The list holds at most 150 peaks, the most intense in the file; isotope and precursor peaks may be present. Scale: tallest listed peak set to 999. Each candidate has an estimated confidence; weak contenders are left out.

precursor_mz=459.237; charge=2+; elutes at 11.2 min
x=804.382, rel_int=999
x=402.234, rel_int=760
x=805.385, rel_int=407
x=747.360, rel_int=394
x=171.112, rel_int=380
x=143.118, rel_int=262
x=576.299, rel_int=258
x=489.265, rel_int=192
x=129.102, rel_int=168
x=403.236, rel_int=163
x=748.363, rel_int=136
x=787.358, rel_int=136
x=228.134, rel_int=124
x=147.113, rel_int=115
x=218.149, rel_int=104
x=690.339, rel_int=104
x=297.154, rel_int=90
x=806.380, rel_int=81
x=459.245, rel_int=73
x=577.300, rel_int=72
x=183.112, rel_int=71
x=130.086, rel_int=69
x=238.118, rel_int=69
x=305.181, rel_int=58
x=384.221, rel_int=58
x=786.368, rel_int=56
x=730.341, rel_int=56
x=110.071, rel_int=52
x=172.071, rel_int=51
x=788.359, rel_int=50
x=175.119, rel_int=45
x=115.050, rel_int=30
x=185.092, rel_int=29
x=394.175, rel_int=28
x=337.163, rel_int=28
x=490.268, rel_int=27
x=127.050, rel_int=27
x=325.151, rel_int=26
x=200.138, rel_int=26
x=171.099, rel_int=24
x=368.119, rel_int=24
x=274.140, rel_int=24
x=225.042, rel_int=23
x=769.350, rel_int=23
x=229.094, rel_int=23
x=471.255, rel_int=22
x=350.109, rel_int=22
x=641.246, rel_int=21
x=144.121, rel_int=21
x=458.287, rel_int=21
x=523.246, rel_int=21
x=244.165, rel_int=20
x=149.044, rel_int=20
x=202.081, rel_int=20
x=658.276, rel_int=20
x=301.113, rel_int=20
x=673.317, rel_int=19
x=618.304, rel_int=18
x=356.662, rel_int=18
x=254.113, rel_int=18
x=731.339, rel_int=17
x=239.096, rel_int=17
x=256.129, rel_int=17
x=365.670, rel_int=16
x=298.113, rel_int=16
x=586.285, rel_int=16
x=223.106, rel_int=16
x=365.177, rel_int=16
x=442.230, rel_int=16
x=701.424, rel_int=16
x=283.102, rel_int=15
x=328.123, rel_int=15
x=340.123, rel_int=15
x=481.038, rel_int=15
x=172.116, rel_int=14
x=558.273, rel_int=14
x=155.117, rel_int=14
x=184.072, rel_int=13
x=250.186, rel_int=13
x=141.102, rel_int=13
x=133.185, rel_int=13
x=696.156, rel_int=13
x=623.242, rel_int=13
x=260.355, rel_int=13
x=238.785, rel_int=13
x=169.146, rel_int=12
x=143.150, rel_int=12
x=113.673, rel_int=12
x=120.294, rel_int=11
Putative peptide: LGGNSSPSAK [0.99]
Formula: C37H64N12O15
Intensity explained: 83%
Bonds covered: 9 of 9
Protein's organism: Homo sapiens
Observed mass: 916.459 Da
Residues whose order the peaks leave open: none
Explained peaks: y1 (147.113), y2 (218.149), y3 (305.181), y4 (402.234), y5 (489.265), y6 (576.299), y7 (690.339), y8 (747.360), y9 (804.382), b2 (171.112), b3 (228.134), y1-H2O (129.102), y1-NH3 (130.086), y4-H2O (384.221), y5-H2O (471.255), y7-NH3 (673.317), y7-NH3^2 (337.163), y8-NH3 (730.341), y8-H2O^2 (365.177), y8-NH3^2 (365.670), y9-H2O (786.368), y9-NH3 (787.358), b4-NH3 (325.151), a2 (143.118), a3 (200.138), internal GG (115.050), internal GN (172.071), internal NS-H2O (184.072), internal SP (185.092), internal NS (202.081), internal GGN (229.094), internal PSA-H2O (238.118), internal PSA (256.129), a2+i (144.121), b2+i (172.116), y4+i (403.236), y5+i (490.268), y6+i (577.300), y8-NH3+i (731.339), y8+i (748.363), y9-NH3+i (788.359), y9+i (805.385)

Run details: Sample species: Homo sapiens. Sample details: run type: fraction series; strain: MHCC97H; material: cells; health: hepatocellular carcinoma; method: Q Exactive, data-dependent LC-MS/MS. Acquired with HCD fragmentation.